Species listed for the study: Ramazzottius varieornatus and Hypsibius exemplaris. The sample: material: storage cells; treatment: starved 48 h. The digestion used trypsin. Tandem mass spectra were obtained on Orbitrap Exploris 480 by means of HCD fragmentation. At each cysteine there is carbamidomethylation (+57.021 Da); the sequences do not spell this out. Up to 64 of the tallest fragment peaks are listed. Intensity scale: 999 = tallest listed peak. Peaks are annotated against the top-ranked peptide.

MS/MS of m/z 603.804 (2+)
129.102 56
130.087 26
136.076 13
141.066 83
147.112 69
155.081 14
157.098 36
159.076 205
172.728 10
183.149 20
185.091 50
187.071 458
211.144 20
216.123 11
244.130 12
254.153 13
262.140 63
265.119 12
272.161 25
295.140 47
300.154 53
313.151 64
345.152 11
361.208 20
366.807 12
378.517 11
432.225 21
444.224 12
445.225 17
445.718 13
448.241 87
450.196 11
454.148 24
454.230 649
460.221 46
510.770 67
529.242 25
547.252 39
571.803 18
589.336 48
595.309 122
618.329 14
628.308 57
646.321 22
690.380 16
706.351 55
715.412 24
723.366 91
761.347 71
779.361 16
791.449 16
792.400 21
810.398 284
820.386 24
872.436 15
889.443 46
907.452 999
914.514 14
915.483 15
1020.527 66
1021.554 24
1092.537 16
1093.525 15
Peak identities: 129.102 y1-H2O | 130.087 y1-NH3 | 147.112 y1 | 157.098 int PS-CO | 159.076 a2 | 183.149 int LP-CO | 185.091 int PS | 187.071 b2 | 211.144 int LP | 244.130 y2-H2O | 262.140 y2 | 272.161 a3 | 295.140 int PSQ-H2O | 300.154 b3 | 313.151 int PSQ | 361.208 y3 | 445.225 y8-H2O 2+ | 445.718 y8-NH3 2+ | 448.241 y4 | 450.196 int SQFS | 454.230 y8 2+ | 460.221 int PSQF | 510.770 y9 2+ | 547.252 int PSQFS | 595.309 y5 | 646.321 int PSQFSV | 723.366 y6 | 810.398 y7 | 889.443 y8-H2O | 907.452 y8 | 1020.527 y9
Best candidate: GELPSQFSVDK
Confidence: 99%
Mods: none
Formula: C53H83N13O19
Calculated mass: 1205.5928 Da
Share of listed intensity explained: 83%
Protein match: LIM zinc-binding domain-containing protein (RvY_01241-1, A0A1D1UJ62)
Protein positions: 138-148
Taxon: Ramazzottius varieornatus
Order not shown by the fragments: G1-E2